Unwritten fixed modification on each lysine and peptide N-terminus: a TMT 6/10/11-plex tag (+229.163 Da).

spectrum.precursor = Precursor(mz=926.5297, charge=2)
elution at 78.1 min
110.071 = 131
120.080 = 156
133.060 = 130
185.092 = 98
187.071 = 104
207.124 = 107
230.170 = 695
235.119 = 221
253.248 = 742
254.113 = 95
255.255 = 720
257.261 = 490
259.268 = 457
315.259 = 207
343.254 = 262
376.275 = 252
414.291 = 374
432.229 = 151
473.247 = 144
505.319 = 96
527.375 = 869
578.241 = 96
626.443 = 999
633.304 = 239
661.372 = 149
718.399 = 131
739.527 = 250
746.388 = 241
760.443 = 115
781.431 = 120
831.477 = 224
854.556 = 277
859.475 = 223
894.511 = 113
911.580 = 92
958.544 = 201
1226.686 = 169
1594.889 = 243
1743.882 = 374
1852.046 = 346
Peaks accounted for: whole tag 230.17, p 1852.05, y1 376.28, b5 746.39, b4 633.30, a6 831.48, b6 859.48, b7 958.54, imm. F 120.08, b2 432.23, y4 781.43, y5 894.51, y2 505.32
Top hit: SDSNILVLFEEK (prob. 99%)
Modified residues: only the fixed ones
Molecular formula: C78[13C]8H140N16[15N]2O26
Calculated mass: 1851.0395 Da
Error: +2.9 ppm
Explained intensity: 28%
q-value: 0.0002
Protein's organism: Pisum sativum
Precursor neutral mass: 1851.045 Da
Stretches of unproven order: S1-D2, S3-N4, F9-E10

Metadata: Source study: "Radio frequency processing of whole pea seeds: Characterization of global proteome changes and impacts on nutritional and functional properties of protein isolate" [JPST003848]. Organism of origin: Lathyrus oleraceus subsp. oleraceus. Conditions of this sample: material: seed protein isolate. Protein digestion was performed with trypsin. Spectrometer: Q Exactive.